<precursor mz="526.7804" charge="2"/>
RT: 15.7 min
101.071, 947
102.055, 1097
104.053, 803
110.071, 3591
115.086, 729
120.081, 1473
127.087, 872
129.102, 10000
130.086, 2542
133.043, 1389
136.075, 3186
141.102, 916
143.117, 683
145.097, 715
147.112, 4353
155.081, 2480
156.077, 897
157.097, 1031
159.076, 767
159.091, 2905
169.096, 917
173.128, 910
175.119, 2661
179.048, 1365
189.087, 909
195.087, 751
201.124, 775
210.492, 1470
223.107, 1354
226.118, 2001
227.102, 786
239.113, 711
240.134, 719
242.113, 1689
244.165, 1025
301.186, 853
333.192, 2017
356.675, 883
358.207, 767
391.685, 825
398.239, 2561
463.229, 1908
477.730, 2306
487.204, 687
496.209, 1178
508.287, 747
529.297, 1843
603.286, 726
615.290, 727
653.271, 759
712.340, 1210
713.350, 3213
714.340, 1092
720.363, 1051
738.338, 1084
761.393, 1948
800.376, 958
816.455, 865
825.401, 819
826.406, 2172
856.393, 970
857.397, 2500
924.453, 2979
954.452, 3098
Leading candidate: KYGNASVWK [almost certain, 98%]
Modifications: none
Elemental formula: C49H73N13O13
Monoisotopic mass: 1051.5451 Da
Matched intensity: 33%
Cleavages seen: 5 of 8
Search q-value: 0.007
Protein match: Serine/threonine-protein phosphatase (LOC116308487, A0A6P8J538)
Neutral mass: 1051.546 Da
Order taken from the database: G3-N4, A5-V7
Fragment matches: 129.10 [y1-H2O] | 130.09 [y1-NH3] | 136.08 [imm Y] | 147.11 [y1] | 159.09 [imm W] | 333.19 [y2] | 463.23 [b4] | 603.29 [b6-H2O] | 720.36 [b7] | 761.39 [y7] | 924.45 [y8]

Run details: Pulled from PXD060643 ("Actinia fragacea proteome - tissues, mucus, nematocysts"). The sample derives from Actinia fragacea. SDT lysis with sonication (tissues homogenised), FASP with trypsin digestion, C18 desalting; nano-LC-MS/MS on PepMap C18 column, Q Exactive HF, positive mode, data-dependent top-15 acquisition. Recorded for this sample: extract: SDT buffer protein extract, trypsin digest. The digest was prepared with trypsin. Instrument for these spectra: Q Exactive HF.